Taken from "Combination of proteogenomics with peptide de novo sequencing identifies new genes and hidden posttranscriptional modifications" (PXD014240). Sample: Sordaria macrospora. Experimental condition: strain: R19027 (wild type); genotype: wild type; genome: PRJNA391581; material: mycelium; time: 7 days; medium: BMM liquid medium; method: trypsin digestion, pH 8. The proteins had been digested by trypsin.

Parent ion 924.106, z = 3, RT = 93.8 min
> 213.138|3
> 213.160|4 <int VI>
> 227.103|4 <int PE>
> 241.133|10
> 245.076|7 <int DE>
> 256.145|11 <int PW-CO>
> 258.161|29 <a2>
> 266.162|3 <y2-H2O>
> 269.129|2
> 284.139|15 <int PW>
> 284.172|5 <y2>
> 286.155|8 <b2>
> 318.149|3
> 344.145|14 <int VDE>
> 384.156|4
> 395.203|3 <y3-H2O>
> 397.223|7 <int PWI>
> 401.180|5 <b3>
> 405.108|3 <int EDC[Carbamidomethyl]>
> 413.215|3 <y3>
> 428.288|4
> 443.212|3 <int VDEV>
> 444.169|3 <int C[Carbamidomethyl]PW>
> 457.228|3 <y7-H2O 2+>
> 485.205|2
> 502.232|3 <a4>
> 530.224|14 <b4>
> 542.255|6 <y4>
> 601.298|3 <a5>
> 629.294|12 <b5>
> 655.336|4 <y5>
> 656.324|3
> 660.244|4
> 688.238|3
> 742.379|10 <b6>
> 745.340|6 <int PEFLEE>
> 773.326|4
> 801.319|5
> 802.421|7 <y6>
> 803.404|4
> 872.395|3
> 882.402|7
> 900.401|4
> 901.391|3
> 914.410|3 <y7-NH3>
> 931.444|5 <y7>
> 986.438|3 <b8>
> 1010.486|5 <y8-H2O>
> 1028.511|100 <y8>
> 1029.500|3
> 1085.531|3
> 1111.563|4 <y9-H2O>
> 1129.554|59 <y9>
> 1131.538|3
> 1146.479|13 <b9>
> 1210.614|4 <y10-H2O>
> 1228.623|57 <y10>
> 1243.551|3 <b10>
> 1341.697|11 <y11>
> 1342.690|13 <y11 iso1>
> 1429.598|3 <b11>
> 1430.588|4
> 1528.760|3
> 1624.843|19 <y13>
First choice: WVDEVIEDC[Carbamidomethyl]PWIVTPEFLEEHK
How sure: confident, 99%
Formula: C128H184N28O39S
Theoretical neutral mass: 2769.2996 Da
Share of listed intensity explained: 86%
Backbone bonds with an ion: 18 of 21
From protein: choline-phosphate cytidylyltransferase (SMACR_06307, A0A8S8ZWH1)
Protein positions: 253-274
Species: Sordaria macrospora
Order not shown by the fragments: W1-V2, E7-D8, H21-K22